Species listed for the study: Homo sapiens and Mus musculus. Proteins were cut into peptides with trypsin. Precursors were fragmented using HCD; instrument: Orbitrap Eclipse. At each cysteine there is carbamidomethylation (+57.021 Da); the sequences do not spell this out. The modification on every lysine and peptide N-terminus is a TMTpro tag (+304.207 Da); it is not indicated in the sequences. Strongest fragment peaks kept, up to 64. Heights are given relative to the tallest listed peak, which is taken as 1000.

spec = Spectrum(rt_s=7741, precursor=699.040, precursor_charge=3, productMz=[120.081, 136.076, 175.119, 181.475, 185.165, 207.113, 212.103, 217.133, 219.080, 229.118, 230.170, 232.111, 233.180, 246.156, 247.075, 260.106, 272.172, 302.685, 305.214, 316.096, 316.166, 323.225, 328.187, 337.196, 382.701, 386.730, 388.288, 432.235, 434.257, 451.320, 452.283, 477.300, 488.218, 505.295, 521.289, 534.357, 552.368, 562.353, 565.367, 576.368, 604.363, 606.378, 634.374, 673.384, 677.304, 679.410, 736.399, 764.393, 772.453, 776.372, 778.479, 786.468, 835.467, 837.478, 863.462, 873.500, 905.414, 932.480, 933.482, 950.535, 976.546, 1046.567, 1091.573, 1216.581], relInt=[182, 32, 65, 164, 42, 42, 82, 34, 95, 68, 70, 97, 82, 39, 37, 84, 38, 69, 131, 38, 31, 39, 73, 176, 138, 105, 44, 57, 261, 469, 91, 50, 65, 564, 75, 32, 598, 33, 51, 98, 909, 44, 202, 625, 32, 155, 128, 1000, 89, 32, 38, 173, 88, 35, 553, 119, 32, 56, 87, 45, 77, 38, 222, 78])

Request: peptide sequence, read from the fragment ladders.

A precursor at m/z 699.040 with charge 3+ means a neutral mass of 2094.098 Da.

y ions in order from the C-terminus, measured from water plus a proton (19.018):
y1 451.320: +432.302 = K(+304.21)
y2 552.368: +101.048 = T
y4 786.468: +234.100 = a gap that may be A + Y, or F + S, or H + P (this step gives no order)
y5 873.500: +87.032 = S
From the end of the y ladder to the whole peptide (MH+): 1221.61 = an open gap

Series: b; read from: N-terminus; start: a proton (1.007):
b1 434.257: +433.250 = E with the terminal +304.21
b2 505.295: +71.038 = A
b3 604.363: +99.068 = V
b4 764.393: +160.030 = C(+57.02)
b5 863.462: +99.069 = V
b6 976.546: +113.084 = L/I
b7 1091.573: +115.027 = D

Between the cleavages of b 1091.573 and y 873.500, by the precursor mass: 131.04 = M

These steps get as far as EAVCVLDMS[gap 234.100]TK, leaving the gaps open. Mass does not tell L from I, so L stands for either.

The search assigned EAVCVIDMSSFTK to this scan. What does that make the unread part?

Gap 234.100 -> SF (234.100)
Whole peptide: calculated 2094.099 Da, measured 2094.098.

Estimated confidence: 99%
Identified fragments: 451.320 y1; 552.368 y2; 786.468 y4; 873.500 y5; 434.257 b1; 505.295 b2; 604.363 b3; 764.393 b4; 863.462 b5; 976.546 b6; 1091.573 b7; 534.357 y2-H2O; 477.300 a2; 576.368 a3; 736.399 a4; 835.467 a5; 219.080 int MS; 229.118 int ID; 232.111 int VC-CO; 247.075 int DM; 260.106 int VC; 328.187 int VID; 488.218 int CVID; 120.081 Imm-F; 305.214 whole tag